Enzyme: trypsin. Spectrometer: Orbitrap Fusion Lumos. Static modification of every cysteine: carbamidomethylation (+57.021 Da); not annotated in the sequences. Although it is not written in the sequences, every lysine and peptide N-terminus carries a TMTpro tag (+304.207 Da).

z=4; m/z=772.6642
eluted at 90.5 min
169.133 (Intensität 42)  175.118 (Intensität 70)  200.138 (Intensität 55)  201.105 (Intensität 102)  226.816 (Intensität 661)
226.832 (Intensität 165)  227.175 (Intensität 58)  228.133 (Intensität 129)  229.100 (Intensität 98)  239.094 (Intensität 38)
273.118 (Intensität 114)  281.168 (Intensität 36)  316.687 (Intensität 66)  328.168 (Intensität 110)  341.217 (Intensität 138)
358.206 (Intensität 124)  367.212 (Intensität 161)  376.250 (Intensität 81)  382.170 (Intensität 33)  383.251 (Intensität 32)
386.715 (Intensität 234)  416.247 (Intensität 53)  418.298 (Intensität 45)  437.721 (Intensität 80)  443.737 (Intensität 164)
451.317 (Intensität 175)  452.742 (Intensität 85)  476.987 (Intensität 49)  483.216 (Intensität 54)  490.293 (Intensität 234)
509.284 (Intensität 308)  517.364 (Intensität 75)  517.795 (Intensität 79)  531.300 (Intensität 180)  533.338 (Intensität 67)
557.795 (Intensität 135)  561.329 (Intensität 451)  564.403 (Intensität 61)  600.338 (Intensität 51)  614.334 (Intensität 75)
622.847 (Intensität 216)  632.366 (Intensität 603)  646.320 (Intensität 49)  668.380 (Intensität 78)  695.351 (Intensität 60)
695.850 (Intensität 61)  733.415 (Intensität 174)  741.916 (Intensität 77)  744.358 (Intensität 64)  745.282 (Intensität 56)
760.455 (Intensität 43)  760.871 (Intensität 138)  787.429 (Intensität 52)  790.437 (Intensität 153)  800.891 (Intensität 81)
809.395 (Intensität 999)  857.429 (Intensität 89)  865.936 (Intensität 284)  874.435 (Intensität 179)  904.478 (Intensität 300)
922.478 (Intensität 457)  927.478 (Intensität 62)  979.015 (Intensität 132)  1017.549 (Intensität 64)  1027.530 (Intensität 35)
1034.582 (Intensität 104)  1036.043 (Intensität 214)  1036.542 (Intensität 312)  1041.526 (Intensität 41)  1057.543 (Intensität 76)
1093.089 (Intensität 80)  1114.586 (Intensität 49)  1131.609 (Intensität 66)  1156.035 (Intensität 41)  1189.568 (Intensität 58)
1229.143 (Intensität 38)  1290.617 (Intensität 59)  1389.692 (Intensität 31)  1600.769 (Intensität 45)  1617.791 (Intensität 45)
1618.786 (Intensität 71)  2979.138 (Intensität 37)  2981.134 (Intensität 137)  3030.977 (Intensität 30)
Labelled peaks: y1 (175.118), y4 (531.300), y5 (646.320), y7 (874.435), y7(2+) (437.721), y10 (1189.568), y11 (1290.617), y12 (1389.692), y12(2+) (695.351), y13(2+) (760.871), y14 (1617.791), y14(2+) (809.395), y15(2+) (865.936), y16(2+) (922.478), y17(2+) (979.015), y18(2+) (1036.043), b1 (376.250), b2 (490.293), b3 (561.329), b4 (632.366), b5 (733.415), b6 (790.437), b7 (904.478), b8 (1017.549), b9 (1131.609), y14-NH3 (1600.769), y14-NH3(2+) (800.891), y15-NH3(2+) (857.429), y18-NH3(2+) (1027.530), b9-NH3 (1114.586), a3 (533.338), int(NL-CO) (200.138), int(PM-CO) (201.105), int(IL) (227.175), int(NL) (228.133), int(PM) (229.100), int(TGN) (273.118), int(PMV) (328.168), int(LNI) (341.217), y12(2+) M+1 (695.850), y18(2+) M+1 (1036.542), y14 M+1 (1618.786)
Leading candidate: ANAATGNLNILLPMVTSLDEVDEARR
Confidence in the match: high, 99%
Alternatives: none in contention
PTMs: only the fixed ones
Monoisotopic mass: 3086.6355 Da
Share of listed intensity explained: 62%
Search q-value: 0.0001
Precursor neutral mass: 3086.628 Da
Order not fixed by the main ion series: S17-D19, E20-V21, E23-R25